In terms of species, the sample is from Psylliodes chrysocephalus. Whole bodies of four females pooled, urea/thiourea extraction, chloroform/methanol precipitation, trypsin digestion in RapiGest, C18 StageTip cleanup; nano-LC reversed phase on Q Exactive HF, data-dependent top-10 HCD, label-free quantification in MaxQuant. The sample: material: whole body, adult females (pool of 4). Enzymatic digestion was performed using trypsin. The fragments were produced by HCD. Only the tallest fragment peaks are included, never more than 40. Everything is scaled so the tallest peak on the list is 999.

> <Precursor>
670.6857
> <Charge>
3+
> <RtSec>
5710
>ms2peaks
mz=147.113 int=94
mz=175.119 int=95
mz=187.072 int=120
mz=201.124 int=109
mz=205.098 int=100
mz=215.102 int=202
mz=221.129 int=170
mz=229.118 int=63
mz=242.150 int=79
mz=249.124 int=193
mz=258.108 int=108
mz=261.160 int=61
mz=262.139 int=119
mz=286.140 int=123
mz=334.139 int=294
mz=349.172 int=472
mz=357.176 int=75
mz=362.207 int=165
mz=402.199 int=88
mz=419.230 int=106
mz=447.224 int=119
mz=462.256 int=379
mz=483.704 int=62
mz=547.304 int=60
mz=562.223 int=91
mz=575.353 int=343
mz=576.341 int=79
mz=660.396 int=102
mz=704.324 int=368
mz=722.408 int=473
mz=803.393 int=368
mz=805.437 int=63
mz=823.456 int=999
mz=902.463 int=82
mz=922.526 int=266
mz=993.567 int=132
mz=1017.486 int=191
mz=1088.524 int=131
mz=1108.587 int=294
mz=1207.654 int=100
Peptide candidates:
* FGEIQEVVDAVTFLISDK	almost certain
Modifications: none
Formula: C92H144N20O30
Bond coverage: 14 of 17
From protein: Ketoreductase domain-containing protein (PSYICH_LOCUS8297, A0A9P0CQE6)
Observed mass: 2009.035 Da
Stretches of unproven order: F1-G2, Q5-E6, F13-L14
Peak assignments: 823.456 y7, 722.408 y6, 349.172 y3, 462.256 y4, 704.324 b6, 803.393 b7, 334.139 b3, 1108.587 y10, 922.526 y8, 215.102 VD internal, 249.124 TF internal, 1017.486 b9, 221.129 TF-CO internal, 362.207 TFL internal, 993.567 y9, 1088.524 b10, 286.140 VDA internal, 187.072 GE internal, 262.139 y2, 447.224 b4, 201.124 VT internal, 258.108 QE internal, 419.230 a4, 205.098 b2, 1207.654 y11, 147.113 y1, 902.463 b8, 242.150 IQ internal, 357.176 QEV internal, 229.118 EV internal, 261.160 FL internal